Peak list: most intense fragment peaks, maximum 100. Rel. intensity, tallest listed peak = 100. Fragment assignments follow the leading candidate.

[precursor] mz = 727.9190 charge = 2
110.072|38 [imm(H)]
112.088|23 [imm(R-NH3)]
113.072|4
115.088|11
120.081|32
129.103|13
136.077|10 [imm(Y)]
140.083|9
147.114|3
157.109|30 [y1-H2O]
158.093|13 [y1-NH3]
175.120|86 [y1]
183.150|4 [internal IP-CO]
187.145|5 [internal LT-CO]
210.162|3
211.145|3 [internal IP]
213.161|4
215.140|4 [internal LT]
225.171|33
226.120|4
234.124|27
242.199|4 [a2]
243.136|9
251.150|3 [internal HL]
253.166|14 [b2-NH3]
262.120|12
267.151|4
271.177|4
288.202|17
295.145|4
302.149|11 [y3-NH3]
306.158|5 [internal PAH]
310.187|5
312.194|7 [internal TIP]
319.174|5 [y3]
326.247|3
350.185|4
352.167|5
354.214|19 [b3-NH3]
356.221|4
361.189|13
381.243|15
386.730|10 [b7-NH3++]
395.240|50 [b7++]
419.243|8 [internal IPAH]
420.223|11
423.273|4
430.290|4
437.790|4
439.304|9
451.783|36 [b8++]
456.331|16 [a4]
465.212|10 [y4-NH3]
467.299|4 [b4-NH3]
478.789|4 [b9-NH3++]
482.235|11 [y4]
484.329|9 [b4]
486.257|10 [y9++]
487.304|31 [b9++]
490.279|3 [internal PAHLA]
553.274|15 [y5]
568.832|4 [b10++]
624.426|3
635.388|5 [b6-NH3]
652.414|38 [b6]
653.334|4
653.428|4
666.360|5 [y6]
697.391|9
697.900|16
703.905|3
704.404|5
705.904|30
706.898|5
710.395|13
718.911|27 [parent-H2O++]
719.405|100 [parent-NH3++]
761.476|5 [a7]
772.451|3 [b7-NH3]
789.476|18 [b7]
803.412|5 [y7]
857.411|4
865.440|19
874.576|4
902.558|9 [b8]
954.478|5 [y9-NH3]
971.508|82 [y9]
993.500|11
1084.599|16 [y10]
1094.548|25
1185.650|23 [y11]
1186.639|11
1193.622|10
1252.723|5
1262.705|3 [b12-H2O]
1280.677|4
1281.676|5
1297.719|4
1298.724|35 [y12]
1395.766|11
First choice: RLTIPAHLAYGSR
Reliability: 99%
Alternatives: none in contention
Matched intensity: 65%; Cleavages seen: 10 of 12; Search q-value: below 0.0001; Source protein: FK506-binding protein 4 (fkr-4, Q7SCN0); Position in protein: 434-446; Protein's organism: Neurospora crassa

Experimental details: The sample comes from Neurospora crassa. The sample: strain: FGSC 2489; genotype: wild type; medium: Vogel's salts, pre-grown on 2% sucrose; treatment: cellobiose; dose: 0.5%; time: 2 minute. The peptides result from digestion with trypsin. Instrument used: Q Exactive.